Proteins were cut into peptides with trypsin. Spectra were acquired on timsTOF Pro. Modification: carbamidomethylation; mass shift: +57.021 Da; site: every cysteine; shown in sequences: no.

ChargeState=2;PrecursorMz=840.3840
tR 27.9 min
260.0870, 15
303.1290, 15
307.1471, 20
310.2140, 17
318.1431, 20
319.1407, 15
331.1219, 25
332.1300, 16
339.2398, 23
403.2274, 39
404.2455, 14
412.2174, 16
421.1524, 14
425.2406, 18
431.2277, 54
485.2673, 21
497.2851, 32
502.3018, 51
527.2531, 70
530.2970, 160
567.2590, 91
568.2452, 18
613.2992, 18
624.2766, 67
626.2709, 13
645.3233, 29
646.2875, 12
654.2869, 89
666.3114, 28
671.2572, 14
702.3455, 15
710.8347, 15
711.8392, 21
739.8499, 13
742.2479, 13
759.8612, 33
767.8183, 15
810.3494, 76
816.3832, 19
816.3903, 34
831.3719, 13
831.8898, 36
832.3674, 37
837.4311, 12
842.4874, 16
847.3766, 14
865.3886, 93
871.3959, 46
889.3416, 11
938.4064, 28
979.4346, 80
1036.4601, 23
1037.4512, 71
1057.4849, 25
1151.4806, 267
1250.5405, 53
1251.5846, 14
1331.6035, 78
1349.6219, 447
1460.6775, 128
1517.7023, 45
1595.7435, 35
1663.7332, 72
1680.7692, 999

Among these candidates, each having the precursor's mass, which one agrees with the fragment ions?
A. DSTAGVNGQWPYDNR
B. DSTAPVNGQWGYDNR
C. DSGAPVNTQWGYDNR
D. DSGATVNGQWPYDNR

C. Matched b and y ions per candidate: 1 for A, 4 for B, 9 for C and 5 for D.

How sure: strong
Fragment matches: [(260.0870, "b(3)"), (303.1290, "a(4)"), (331.1219, "b(4)"), (412.2174, "int(PVNT)"), (527.2531, "b(6)"), (567.2590, "y(4)"), (568.2452, "y(9)-H2O 2+"), (624.2766, "y(5)"), (666.3114, "y(11)-H2O 2+"), (710.8347, "y(12) 2+"), (810.3494, "y(6)"), (831.3719, "parent-H2O 2+"), (938.4064, "y(7)"), (1331.6035, "y(11)-H2O"), (1349.6219, "y(11)"), (1460.6775, "y(13)-NH3")]